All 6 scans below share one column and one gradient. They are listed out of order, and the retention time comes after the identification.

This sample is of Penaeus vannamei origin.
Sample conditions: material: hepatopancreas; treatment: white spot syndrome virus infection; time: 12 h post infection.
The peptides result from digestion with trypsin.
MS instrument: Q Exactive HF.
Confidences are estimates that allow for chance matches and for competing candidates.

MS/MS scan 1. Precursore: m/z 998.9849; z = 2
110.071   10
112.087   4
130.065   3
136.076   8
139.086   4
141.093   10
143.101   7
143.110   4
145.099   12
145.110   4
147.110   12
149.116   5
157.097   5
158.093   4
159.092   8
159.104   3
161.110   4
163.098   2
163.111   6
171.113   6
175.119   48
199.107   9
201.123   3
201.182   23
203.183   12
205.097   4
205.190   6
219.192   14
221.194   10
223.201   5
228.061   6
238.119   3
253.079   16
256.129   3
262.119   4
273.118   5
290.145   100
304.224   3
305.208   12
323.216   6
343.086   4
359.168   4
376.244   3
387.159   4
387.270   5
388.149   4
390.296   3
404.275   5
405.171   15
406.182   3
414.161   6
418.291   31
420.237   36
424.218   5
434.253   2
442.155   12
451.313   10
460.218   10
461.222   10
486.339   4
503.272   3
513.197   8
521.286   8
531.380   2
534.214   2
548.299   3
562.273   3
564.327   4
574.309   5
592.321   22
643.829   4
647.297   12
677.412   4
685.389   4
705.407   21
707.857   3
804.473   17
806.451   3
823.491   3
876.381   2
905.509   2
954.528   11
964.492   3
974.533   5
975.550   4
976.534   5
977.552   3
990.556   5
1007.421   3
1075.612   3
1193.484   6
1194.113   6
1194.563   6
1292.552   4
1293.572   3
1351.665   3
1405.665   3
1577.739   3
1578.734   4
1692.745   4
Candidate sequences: {"[iTRAQ8plex]-DTAIVWMNDIEN[Deamidated]DR": "near certain, 99%"}
Marked peaks: 112.087 imm(R-17); 158.093 y1-17; 159.092 imm(W); 175.119 y1; 273.118 y2-17; 290.145 y2; 387.159 y3-18; 388.149 y3-17; 405.171 y3; 420.237 b1; 503.272 b2-18; 521.286 b2; 534.214 y4; 564.327 a3; 574.309 b3-18; 592.321 b3; 647.297 y5; 677.412 a4; 705.407 b4; 804.473 b5; 990.556 b6; 1193.484 y9; 1292.552 y10; 1577.739 y13; 1578.734 y13+i
RT (min): 50.5

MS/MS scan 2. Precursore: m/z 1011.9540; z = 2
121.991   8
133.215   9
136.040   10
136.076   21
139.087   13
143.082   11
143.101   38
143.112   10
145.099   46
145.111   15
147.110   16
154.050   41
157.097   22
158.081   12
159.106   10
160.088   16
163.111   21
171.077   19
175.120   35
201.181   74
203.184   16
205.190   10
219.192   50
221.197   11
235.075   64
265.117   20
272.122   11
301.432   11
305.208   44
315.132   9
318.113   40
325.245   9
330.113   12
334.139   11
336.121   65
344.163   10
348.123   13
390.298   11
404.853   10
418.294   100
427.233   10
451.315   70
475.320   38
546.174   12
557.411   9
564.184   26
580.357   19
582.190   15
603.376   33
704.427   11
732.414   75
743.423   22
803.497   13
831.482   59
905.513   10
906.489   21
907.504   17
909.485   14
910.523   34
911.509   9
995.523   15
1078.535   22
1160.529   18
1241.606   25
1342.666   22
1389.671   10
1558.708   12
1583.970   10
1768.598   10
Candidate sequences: {"SM[Oxidation]TMDVTYGDYYEK[iTRAQ8plex]": "near certain, 99%"}
Marked peaks: 136.076 imm(Y); 171.077 b2-64; 235.075 b2; 272.122 b3-64; 318.113 b3-18; 330.113 internal-TMD-18; 336.121 b3; 348.123 internal-TMD; 451.315 y1; 564.184 b5-18; 580.357 y2; 582.190 b5; 743.423 y3; 906.489 y4; 1078.535 y6; 1241.606 y7; 1342.666 y8
RT (min): 36.3

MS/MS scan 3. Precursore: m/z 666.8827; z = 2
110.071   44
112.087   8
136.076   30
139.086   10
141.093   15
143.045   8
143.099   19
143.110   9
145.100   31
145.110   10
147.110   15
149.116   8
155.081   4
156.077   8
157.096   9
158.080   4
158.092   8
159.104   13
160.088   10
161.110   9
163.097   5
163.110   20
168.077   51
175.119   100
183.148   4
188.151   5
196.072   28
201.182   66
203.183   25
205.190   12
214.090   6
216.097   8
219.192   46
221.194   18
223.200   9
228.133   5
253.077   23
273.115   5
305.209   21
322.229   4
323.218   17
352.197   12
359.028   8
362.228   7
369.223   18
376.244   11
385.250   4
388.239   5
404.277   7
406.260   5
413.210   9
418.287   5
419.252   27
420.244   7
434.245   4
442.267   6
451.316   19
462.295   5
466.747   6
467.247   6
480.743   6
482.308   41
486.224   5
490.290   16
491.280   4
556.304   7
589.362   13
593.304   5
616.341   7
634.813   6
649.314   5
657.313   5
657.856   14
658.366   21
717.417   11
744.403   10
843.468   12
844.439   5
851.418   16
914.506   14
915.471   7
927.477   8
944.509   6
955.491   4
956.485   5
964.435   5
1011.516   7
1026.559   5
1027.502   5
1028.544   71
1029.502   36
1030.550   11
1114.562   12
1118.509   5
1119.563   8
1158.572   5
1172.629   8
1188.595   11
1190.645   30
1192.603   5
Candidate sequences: {"[iTRAQ8plex]-NAVQLNVDR": "near certain, 98%"}
Marked peaks: 112.087 imm(R-17); 158.092 y1-17; 175.119 y1; 273.115 y2-17; 419.252 b1; 462.295 a2; 486.224 y4-17; 490.290 b2; 589.362 b3; 616.341 y5; 658.366 precursor-17^2; 717.417 b4; 744.403 y6; 843.468 y7; 914.506 y8
RT (min): 26.9

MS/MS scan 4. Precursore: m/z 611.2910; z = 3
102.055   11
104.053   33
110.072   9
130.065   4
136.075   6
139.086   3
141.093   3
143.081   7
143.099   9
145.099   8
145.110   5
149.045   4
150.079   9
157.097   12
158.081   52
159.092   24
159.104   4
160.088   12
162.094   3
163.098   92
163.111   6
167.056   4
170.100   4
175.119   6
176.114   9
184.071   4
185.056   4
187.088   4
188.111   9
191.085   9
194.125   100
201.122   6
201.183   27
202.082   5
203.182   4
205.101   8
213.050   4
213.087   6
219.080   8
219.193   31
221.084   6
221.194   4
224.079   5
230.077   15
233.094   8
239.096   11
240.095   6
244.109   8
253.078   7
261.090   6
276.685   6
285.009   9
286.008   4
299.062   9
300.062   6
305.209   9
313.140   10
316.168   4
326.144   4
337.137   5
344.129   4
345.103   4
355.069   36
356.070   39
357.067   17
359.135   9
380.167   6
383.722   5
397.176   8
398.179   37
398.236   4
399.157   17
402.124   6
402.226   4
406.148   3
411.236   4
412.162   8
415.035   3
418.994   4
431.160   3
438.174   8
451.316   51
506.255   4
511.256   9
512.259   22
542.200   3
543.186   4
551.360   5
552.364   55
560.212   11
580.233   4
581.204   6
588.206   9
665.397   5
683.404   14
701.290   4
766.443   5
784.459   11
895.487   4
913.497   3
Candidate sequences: {"NDDGWISMETMTK[iTRAQ8plex]": "near certain, 99%"}
Marked peaks: 102.055 imm(E); 104.053 imm(M); 159.092 imm(W); 202.082 a2; 213.050 b2-17; 230.077 b2; 276.685 y2^2; 305.209 tag ion; 345.103 b3; 359.135 internal-DGW; 383.722 y4-18^2; 402.124 b4; 451.316 y1; 552.364 y2; 560.212 a5; 588.206 b5; 665.397 y3-18; 683.404 y3; 701.290 b6; 766.443 y4-18; 784.459 y4; 895.487 y5-18; 913.497 y5
RT (min): 44.7

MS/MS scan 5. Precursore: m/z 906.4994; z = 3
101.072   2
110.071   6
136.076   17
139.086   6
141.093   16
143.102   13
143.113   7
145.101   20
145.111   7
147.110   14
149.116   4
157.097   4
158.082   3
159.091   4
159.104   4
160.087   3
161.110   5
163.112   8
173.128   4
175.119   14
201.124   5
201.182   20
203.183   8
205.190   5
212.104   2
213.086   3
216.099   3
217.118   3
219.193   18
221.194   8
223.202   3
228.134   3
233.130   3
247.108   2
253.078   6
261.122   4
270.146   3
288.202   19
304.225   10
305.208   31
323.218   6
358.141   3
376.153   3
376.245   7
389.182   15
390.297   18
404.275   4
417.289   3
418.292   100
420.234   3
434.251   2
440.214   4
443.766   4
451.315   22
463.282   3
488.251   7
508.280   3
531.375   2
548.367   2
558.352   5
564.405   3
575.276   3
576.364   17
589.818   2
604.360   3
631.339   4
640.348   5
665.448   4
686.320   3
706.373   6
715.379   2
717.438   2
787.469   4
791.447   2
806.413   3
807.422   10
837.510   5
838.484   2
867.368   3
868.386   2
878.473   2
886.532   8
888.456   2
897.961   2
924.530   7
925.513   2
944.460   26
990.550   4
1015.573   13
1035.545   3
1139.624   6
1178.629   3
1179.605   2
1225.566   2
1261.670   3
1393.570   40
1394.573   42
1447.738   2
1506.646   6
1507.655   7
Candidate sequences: {"[iTRAQ8plex]-ASLPGGVEYTVSLSQSGN[Deamidated]TLK[iTRAQ8plex]": "very likely, 95%"}
Marked peaks: 101.072 imm(Q); 136.076 imm(Y); 376.245 b1; 451.315 y1; 463.282 b2; 548.367 a3; 558.352 b3-18; 564.405 y2; 576.364 b3; 665.448 y3; 787.469 b6; 837.510 y5; 886.532 b7; 924.530 y6; 1015.573 b8; 1035.545 y7-17; 1139.624 y8; 1178.629 b9; 1261.670 b10-18
RT (min): 46.0

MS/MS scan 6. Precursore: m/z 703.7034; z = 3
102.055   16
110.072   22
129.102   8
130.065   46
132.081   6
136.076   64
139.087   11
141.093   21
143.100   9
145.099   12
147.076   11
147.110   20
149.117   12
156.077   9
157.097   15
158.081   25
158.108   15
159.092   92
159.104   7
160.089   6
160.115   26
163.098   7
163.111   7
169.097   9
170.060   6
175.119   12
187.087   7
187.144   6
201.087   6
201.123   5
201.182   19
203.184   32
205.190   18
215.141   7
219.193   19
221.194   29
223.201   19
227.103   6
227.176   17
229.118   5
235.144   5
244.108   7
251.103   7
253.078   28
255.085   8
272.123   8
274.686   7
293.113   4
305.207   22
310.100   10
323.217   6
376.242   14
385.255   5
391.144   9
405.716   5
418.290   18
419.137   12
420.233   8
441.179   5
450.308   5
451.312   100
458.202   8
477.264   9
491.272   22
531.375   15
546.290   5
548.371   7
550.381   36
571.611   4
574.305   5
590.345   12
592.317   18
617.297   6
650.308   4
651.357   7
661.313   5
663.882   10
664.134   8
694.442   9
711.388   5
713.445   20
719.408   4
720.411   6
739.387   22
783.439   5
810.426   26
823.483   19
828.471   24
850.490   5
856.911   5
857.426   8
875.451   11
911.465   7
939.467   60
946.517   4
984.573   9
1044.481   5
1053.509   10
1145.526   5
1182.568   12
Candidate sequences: {"[iTRAQ8plex]-ADTFAEWGVDYVK[iTRAQ8plex]": "near certain, 99%"}
Marked peaks: 102.055 imm(E); 136.076 imm(Y); 159.092 imm(W); 272.123 internal-GVD; 376.242 b1; 451.312 y1; 458.202 internal-WGVD; 491.272 b2; 550.381 y2; 574.305 b3-18; 592.317 b3; 711.388 a4; 713.445 y3; 739.387 b4; 810.426 b5; 828.471 y4; 911.465 a6; 939.467 b6; 984.573 y6; 1182.568 b8
RT (min): 50.3